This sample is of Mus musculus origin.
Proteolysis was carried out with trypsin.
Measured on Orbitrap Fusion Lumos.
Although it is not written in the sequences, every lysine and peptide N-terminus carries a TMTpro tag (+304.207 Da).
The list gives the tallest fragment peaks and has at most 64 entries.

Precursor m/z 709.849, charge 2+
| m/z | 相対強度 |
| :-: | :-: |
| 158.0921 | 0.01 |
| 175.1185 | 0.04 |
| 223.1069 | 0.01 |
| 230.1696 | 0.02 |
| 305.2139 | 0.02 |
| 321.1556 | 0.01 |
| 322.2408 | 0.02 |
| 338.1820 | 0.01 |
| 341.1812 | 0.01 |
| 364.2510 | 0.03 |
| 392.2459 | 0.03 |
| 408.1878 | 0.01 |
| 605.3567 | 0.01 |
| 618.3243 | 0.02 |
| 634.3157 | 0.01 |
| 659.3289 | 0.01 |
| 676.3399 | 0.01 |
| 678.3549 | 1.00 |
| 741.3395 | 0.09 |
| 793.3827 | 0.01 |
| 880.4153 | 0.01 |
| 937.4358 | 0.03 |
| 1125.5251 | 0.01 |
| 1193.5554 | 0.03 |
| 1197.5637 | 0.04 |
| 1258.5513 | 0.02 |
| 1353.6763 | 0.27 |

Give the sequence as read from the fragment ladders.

The precursor has m/z 709.849 and charge 2+, which gives a neutral mass of 1417.683 Da.

y ions in order from the C-terminus, measured from water plus a proton (19.018):
y1 175.1185: +156.1007 = R
y2 338.1820: +163.0635 = Y
y? 678.3549: +340.1729 = a stretch of undetermined residues
y? 793.3827: +115.0278 = D
y? 880.4153: +87.0326 = S
Gap between the last y ion and the whole peptide (MH+): 538.28 = a gap that fits C + M, or M(+15.99) + S, after taking off the terminal +304.21 (order open)

In the b series, reading runs from the N-terminus and begins at a proton (1.007):
b1 392.2459: +391.2386 = S with the terminal +304.21
b? 741.3395: +349.0936 = a stretch of undetermined residues

The complement of y 880.4153 lies 147.04 from b 392.2459: M(+15.99)

Result: SM(ox)SD[340.1729]YR, incomplete where a mass is shown.

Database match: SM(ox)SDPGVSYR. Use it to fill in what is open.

340.1729 = PGVS (calculated 340.175)
The whole peptide comes to 1417.683 Da, against 1417.683 measured.

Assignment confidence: firm
Ions assigned:
| m/z | ion |
|---|---|
| 158.0921 | y1-NH3+ |
| 175.1185 | y1+ |
| 305.2139 | intact tag |
| 321.1556 | y2-NH3+ |
| 338.1820 | y2+ |
| 341.1812 | int PGVS |
| 364.2510 | a1+ |
| 392.2459 | b1+ |
| 408.1878 | y3-NH3+ |
| 678.3549 | y6+ |
| 741.3395 | b4+ |
| 793.3827 | y7+ |
| 880.4153 | y8+ |